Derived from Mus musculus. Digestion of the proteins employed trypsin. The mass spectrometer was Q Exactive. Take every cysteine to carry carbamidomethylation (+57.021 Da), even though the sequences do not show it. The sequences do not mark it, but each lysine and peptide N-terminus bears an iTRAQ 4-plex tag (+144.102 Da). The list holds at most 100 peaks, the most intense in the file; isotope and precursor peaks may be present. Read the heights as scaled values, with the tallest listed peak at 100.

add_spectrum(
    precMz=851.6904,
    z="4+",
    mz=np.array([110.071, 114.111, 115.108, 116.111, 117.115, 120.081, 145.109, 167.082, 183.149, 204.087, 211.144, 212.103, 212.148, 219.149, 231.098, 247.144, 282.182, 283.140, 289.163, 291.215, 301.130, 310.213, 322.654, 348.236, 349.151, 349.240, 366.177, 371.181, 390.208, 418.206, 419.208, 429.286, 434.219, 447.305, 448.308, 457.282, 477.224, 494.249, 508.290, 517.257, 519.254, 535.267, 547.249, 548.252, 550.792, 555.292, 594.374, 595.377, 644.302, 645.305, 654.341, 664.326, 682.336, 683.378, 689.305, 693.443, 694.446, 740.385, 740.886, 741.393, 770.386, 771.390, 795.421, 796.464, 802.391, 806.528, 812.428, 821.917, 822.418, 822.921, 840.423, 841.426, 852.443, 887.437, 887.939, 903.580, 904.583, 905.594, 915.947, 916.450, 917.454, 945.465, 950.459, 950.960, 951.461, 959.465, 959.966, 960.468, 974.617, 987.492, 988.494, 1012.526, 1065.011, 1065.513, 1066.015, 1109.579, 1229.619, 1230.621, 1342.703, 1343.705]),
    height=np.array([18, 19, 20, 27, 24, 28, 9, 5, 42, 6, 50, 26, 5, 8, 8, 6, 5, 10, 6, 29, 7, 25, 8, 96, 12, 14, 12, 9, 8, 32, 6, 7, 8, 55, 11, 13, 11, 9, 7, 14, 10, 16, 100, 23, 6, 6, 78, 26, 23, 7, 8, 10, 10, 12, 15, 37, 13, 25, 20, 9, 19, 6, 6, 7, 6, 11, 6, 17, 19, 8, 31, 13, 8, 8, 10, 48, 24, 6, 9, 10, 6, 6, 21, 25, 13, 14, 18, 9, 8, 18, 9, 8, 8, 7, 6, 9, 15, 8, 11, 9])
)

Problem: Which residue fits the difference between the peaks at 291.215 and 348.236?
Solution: The gap comes to 57.021. The residue that fits is glycine (G), residue mass 57.021.

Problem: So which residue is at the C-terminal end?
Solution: Residue: lysine (K).

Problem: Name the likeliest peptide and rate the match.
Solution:
  GSEEPPVFLEIHYMGSPNATEAPLVFVGK: 99%

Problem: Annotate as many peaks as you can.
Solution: y1 +K (291.215) | y2 +G (348.236) | y3 +V (447.305) | y4 +F (594.374) | y5 +V (693.443) | y6 +L (806.528) | y7 +P (903.580) | y8 +A (974.617) | b2 +GS (289.163) | b3 +E (418.206) | b4 +E (547.249) | b5 +P (644.302) | b7 +PV (840.423) | b8 +F (987.492) | b10 +LE (1229.619) | b11 +I (1342.703) | b12++ +H (740.385) | b13++ +Y (821.917) | b14++ +M (887.437) | b15++ +G (915.947) | b16++ +S (959.465) | b18++ +PN (1065.011) | b16-H2O++ (950.459) | a3 (390.208) | a4 (519.254) | a7 (812.428) | internal PL-CO (183.149) | internal PL (211.144) | internal PN (212.103) | internal VF-CO (219.149) | internal TE (231.098) | internal VF (247.144) | internal APL (282.182) | internal PNA (283.140) | internal HY (301.130) | internal PLV (310.213) | internal PVFL (457.282) | internal PPVFLE (683.378) | H immonium (110.071) | F immonium (120.081) | cleaved tag (145.109) | tag reporter (114.111) | tag reporter (115.108) | tag reporter (116.111) | tag reporter (117.115) | internal PL isotope (212.148) | y2 isotope (349.240) | b3 isotope (419.208) | y3 isotope (448.308) | b4 isotope (548.252) | y4 isotope (595.377) | b5 isotope (645.305) | y5 isotope (694.446) | b12++ isotope (740.886) | b12++ 2nd isotope (741.393) | b13++ isotope (822.418) | b13++ 2nd isotope (822.921) | b7 isotope (841.426) | b14++ isotope (887.939) | y7 isotope (904.583) | y7 2nd isotope (905.594) | b15++ isotope (916.450) | b16-H2O++ isotope (950.960) | b16-H2O++ 2nd isotope (951.461) | b16++ isotope (959.966) | b16++ 2nd isotope (960.468) | b8 isotope (988.494) | b18++ isotope (1065.513) | b18++ 2nd isotope (1066.015) | b10 isotope (1230.621) | b11 isotope (1343.705)